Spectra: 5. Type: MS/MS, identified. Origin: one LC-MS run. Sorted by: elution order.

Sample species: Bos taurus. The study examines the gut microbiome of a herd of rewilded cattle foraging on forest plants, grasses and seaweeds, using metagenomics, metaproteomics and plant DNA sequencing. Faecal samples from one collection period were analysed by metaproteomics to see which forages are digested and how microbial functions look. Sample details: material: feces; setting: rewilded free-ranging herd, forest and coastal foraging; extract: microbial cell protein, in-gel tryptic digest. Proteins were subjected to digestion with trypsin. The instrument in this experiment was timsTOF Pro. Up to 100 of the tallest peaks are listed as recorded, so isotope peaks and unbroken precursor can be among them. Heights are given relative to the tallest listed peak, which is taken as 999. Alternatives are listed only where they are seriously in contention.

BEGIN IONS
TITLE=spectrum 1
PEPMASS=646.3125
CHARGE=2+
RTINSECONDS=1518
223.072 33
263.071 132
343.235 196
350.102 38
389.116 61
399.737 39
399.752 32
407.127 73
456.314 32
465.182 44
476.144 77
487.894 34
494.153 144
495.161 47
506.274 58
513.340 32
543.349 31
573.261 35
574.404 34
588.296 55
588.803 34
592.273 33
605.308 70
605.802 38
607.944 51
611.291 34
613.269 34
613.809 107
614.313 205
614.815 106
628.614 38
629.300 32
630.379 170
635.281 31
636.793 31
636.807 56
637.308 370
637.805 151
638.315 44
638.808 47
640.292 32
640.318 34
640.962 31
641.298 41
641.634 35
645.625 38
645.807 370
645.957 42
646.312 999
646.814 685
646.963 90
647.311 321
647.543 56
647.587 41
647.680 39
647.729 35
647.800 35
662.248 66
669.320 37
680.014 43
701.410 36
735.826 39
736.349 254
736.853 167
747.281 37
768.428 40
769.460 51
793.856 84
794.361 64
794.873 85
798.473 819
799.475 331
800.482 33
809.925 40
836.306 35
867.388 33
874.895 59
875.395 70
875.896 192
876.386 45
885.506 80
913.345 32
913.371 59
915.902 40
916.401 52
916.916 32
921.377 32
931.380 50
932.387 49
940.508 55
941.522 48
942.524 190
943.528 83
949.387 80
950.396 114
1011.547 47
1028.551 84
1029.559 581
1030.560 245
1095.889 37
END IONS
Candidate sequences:
  DM[Oxidation]SGSPASSIPVK | very high, 99%
Modified residues: oxidation on M2; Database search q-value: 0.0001; Order taken from the database: D1-M2, P11-K13
Peak identities: 263.071 = b(2), 343.235 = y(3), 350.102 = b(3), 389.116 = b(4)-H2O, 399.737 = y(8) 2+, 407.127 = b(4), 456.314 = y(4), 476.144 = b(5)-H2O, 494.153 = b(5), 495.161 = b(5) isotope, 506.274 = y(11)-H2O 2+, 543.349 = y(5), 614.313 = p-CH4SO 2+, 614.815 = p-CH4SO 2+ isotope, 630.379 = y(6), 637.308 = p-H2O 2+, 637.805 = p-H2O 2+ isotope, 646.312 = p 2+, 646.814 = p 2+ isotope, 647.311 = p 2+ 2nd isotope, 662.248 = b(7), 701.410 = y(7), 798.473 = y(8), 799.475 = y(8) isotope, 800.482 = y(8) 2nd isotope, 836.306 = b(9), 885.506 = y(9), 931.380 = b(10)-H2O, 932.387 = b(10)-H2O isotope, 942.524 = y(10), 943.528 = y(10) isotope, 949.387 = b(10), 1011.547 = y(11)-H2O, 1029.559 = y(11), 1030.560 = y(11) isotope

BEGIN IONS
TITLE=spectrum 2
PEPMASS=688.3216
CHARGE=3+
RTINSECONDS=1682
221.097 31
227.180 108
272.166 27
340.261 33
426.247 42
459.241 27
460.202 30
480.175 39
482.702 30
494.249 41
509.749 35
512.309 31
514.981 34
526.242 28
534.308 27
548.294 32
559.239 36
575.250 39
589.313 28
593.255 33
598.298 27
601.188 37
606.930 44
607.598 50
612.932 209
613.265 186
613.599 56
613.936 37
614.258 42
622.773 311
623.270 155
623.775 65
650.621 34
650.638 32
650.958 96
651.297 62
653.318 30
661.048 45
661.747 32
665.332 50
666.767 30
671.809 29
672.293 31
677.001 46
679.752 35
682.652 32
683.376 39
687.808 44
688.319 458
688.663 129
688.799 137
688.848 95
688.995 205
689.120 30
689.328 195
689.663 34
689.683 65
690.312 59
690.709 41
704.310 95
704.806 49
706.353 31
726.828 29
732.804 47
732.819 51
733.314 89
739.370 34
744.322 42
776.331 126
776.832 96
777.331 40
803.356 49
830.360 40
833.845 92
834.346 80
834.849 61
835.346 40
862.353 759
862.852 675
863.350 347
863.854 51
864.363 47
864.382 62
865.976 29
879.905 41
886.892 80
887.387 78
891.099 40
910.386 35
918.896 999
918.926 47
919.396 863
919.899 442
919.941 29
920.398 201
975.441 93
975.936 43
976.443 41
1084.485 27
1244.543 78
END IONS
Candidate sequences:
  ILIGDSGYPSQESQEM[Oxidation]HR | very high, 99%
Modified residues: oxidation on M16; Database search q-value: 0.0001; Organism: Bos taurus; Order taken from the database: P9-E12, S13-R18
Peak identities: 227.180 = b(2), 340.261 = b(3), 512.309 = b(5), 612.932 = y(16) 3+, 613.265 = y(16) 3+ isotope, 613.599 = y(16) 3+ 2nd isotope, 613.936 = y(16) 3+ 3rd isotope, 614.258 = y(10)-NH3 2+, 622.773 = y(10) 2+, 623.270 = y(10) 2+ isotope, 623.775 = y(10) 2+ 2nd isotope, 682.652 = p-NH3 3+, 688.319 = p 3+, 704.310 = y(11) 2+, 704.806 = y(11) 2+ isotope, 732.819 = y(12) 2+, 733.314 = y(12) 2+ isotope, 776.331 = y(13) 2+, 776.832 = y(13) 2+ isotope, 777.331 = y(13) 2+ 2nd isotope, 803.356 = y(6), 830.360 = y(15)-CH4SO 2+, 833.845 = y(14) 2+, 834.346 = y(14) 2+ isotope, 834.849 = y(14) 2+ 2nd isotope, 835.346 = y(14) 2+ 3rd isotope, 862.353 = y(15) 2+, 862.852 = y(15) 2+ isotope, 863.350 = y(15) 2+ 2nd isotope, 863.854 = y(15) 2+ 3rd isotope, 910.386 = y(16)-NH3 2+, 918.896 = y(16) 2+, 919.396 = y(16) 2+ isotope, 919.899 = y(16) 2+ 2nd isotope, 920.398 = y(16) 2+ 3rd isotope, 975.441 = y(17) 2+, 975.936 = y(17) 2+ isotope, 976.443 = y(17) 2+ 2nd isotope, 1244.543 = y(10)

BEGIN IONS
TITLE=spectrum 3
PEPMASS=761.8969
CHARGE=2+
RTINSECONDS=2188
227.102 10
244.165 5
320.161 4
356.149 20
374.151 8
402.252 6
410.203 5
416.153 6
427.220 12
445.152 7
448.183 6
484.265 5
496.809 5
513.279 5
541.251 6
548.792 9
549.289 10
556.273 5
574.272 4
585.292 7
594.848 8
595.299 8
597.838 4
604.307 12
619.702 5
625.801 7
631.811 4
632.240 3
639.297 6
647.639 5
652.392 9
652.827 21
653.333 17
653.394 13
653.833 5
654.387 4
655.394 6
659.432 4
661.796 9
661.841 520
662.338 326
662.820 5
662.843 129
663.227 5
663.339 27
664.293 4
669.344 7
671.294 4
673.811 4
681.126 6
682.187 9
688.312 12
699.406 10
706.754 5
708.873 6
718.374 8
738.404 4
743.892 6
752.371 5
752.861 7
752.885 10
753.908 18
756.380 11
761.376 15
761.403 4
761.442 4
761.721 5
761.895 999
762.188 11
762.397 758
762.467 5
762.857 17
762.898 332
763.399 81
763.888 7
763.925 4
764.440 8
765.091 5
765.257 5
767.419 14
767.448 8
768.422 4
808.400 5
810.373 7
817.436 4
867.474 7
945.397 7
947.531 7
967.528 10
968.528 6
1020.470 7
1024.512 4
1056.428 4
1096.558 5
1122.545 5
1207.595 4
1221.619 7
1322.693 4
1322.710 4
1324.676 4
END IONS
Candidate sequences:
  SLPEETVDHIVQR | very high, 99%
Modified residues: none; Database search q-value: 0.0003; Organism: Bos taurus; Order taken from the database: S1-L2, P3-E4, T6-V7, H9-I10, V11-R13
Peak identities: 227.102 = int PE, 356.149 = int PEE, 402.252 = y(3), 427.220 = b(4), 548.792 = y(9) 2+, 549.289 = y(9) 2+ isotope, 604.307 = y(10)-H2O 2+, 639.297 = b(6)-H2O, 652.392 = y(5), 661.841 = y(11) 2+, 662.338 = y(11) 2+ isotope, 662.843 = y(11) 2+ 2nd isotope, 663.339 = y(11) 2+ 3rd isotope, 671.294 = int PEETVD, 756.380 = b(7), 761.895 = p 2+, 762.397 = p 2+ isotope, 762.898 = p 2+ 2nd isotope, 763.399 = p 2+ 3rd isotope, 767.419 = y(6), 768.422 = y(6) isotope, 967.528 = y(8), 968.528 = y(8) isotope

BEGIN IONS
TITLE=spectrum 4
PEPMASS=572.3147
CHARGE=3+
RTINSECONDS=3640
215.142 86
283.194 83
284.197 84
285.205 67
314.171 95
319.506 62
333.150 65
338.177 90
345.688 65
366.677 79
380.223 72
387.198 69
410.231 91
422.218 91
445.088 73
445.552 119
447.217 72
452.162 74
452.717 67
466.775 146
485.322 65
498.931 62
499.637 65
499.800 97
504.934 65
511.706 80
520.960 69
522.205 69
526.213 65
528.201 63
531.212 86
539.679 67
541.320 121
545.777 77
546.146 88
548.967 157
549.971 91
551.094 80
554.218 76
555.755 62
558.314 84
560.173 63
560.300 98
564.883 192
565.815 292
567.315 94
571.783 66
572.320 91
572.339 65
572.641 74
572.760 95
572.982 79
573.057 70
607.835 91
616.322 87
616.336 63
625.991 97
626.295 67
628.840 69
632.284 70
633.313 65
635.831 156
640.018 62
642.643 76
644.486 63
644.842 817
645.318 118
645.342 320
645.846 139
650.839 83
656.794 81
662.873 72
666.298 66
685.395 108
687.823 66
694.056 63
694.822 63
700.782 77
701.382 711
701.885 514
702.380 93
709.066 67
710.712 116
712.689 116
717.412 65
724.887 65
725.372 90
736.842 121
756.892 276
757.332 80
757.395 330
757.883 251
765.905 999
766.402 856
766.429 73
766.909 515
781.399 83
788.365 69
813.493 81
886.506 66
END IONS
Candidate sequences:
  ALELGTVM[Oxidation]TVFSFRK | high, 90%
Modified residues: oxidation on M8; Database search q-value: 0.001; Organism: Bos taurus; Order taken from the database: A1-L2, V7-K15
Peak identities: 285.205 = y(2)-H2O, 314.171 = b(3), 565.815 = y(9) 2+, 567.315 = b(6)-H2O, 616.322 = y(10) 2+, 635.831 = y(11)-H2O 2+, 644.842 = y(11) 2+, 645.342 = y(11) 2+ isotope, 645.846 = y(11) 2+ 2nd isotope, 701.382 = y(12) 2+, 701.885 = y(12) 2+ isotope, 702.380 = y(12) 2+ 2nd isotope, 756.892 = y(13)-H2O 2+, 757.395 = y(13)-NH3 2+, 765.905 = y(13) 2+, 766.402 = y(13) 2+ isotope, 766.429 = y(6)-NH3, 766.909 = y(13) 2+ 2nd isotope

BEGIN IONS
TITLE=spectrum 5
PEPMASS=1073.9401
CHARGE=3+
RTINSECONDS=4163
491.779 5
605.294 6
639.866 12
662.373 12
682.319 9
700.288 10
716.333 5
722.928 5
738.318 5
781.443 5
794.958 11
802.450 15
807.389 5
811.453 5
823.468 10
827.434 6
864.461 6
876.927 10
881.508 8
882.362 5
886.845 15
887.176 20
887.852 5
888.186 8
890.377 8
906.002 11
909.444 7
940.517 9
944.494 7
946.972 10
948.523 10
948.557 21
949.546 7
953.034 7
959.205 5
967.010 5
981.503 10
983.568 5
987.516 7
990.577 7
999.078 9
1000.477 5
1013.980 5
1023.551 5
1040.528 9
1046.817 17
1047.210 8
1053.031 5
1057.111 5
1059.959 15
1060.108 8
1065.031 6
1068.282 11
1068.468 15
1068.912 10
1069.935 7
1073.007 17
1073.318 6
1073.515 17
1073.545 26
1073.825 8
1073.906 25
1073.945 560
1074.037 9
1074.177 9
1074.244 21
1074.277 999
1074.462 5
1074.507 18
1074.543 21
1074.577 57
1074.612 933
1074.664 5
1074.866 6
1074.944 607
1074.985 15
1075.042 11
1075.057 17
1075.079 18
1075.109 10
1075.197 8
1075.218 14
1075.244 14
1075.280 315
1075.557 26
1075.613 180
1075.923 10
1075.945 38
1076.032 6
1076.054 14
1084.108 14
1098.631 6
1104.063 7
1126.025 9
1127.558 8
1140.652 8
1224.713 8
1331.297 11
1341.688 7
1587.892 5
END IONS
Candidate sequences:
  VFTVDHKLLPVGQTVFITIETPDGIPVKR | high, 90%
Modified residues: none; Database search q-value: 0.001; Organism: Bos taurus; Order taken from the database: V1-K7, P10-T18, I19-E20, P22-R29
Peak identities: 491.779 = y(9) 2+, 827.434 = b(7), 881.508 = y(8), 940.517 = b(8), 948.523 = y(17)-H2O 2+, 1068.282 = p-NH3 3+, 1073.945 = p 3+, 1084.108 = y(20) 2+, 1140.652 = y(21) 2+, 1224.713 = y(11)